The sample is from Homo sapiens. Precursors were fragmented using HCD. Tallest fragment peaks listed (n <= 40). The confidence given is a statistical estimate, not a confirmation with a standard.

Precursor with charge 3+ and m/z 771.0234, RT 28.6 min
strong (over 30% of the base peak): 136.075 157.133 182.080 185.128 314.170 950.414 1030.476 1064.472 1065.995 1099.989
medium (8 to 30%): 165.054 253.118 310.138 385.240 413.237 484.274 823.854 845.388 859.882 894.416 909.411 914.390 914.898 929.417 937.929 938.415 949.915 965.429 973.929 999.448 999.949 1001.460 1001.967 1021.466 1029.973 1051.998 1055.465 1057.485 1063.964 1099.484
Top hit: LAEVAC(+57.02)GDDRKQTIDNSQGAY (90%)
Formula: C94H151N29O37S
Monoisotopic mass: 2310.0546 Da
Matched intensity: 79%
Backbone bonds with an ion: 8 of 20
Protein's organism: Homo sapiens
Observed mass: 2310.048 Da
Peak annotations: 136.08 is Y immonium, 157.13 is a2, 182.08 is y1, 185.13 is b2, 253.12 is y2, 310.14 is y3, 314.17 is b3, 385.24 is a4, 413.24 is b4, 484.27 is b5, 914.39 is y16++, 914.90 is y16++ 13C, 949.92 is y17++, 950.41 is y9-H2O, 999.45 is y18++, 999.95 is y18++ 13C, 1001.46 is b18++, 1001.97 is b18++ 13C, 1021.47 is b19-NH3++, 1029.97 is b19++, 1030.48 is b19++ 13C, 1055.47 is y19-NH3++, 1063.96 is y19++, 1064.47 is y19++ 13C, 1099.48 is y20++, 1099.99 is y20++ 13C